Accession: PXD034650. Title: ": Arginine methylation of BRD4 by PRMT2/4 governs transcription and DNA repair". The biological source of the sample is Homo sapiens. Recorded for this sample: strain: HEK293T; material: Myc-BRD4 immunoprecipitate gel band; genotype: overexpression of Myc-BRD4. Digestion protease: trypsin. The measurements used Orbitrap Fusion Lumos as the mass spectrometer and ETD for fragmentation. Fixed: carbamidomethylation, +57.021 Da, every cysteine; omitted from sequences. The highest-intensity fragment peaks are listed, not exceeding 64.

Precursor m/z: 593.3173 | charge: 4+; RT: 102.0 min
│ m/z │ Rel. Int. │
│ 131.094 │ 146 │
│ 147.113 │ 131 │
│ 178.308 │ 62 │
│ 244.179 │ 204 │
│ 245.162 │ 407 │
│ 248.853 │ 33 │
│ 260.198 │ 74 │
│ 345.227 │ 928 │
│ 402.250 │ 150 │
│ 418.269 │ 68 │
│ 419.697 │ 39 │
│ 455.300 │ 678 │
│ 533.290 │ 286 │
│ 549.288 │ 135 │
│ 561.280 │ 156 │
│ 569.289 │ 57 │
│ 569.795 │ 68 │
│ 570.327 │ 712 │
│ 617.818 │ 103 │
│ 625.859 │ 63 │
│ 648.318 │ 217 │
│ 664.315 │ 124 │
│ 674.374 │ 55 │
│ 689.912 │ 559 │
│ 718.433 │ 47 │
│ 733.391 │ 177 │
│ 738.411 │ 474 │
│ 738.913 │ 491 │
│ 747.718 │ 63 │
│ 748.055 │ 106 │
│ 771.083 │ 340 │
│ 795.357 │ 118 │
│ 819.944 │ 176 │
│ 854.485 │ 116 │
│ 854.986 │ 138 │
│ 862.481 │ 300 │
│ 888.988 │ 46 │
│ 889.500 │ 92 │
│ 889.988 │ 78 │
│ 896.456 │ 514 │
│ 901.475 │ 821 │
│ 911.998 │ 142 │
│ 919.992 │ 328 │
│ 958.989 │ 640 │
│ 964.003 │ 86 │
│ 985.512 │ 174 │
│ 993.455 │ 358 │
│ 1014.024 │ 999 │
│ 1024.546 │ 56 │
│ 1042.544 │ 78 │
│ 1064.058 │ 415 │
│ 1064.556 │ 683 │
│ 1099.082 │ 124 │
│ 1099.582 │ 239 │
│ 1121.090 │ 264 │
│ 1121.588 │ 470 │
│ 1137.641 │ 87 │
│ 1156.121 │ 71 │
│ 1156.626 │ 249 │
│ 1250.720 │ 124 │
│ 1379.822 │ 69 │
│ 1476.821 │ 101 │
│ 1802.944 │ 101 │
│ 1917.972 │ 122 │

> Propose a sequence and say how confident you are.
LNLPDYYKIIKTPM[Oxidation]DMGTIK, probability 90%; alternatively LNLPDYYKIIKTPMDM[Oxidation]GTIK, probability 10%

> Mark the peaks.
1014.02 c17 2+; 345.23 z3; 901.48 z15 2+; 570.33 c5; 1064.56 c18 2+; 455.30 c4; 958.99 z16 2+; 689.91 c11 2+; 896.46 c7; 738.91 z13 2+ M+1; 738.41 z13 2+; 1121.59 c19 2+ M+1; 1064.06 z18 2+; 245.16 c2; 993.46 z9; 919.99 c15 2+; 862.48 c14 2+; 533.29 z5; 1121.09 c19 2+; 648.32 z6; 244.18 z2; 733.39 c6; 819.94 z14 2+; 985.51 c16 2+; 561.28 z10 2+; 402.25 z4; 131.09 z1; 147.11 y1; 1250.72 c10; 1917.97 z16+H; 795.36 z7; 617.82 z11 2+; 1802.94 z15+H; 1476.82 z13+H; 1137.64 c9; 260.20 y2; 418.27 y4; 625.86 c10 2+; 1024.55 c8

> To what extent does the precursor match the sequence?
The mass error is +1.1 ppm, as the calculated m/z is 593.3166.

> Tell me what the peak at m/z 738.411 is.
The identity of the m/z 738.411 peak is z13 2+: the last 13 residues (KIIKTPMDMGTIK), charge 2+.

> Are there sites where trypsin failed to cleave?
Cleavage did not occur after K8 and K11; the total is 2.

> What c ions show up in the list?
c2, c4, c5, c6, c7, c8, c9, c10, c11, c14, c15, c16, c17, c18 and c19.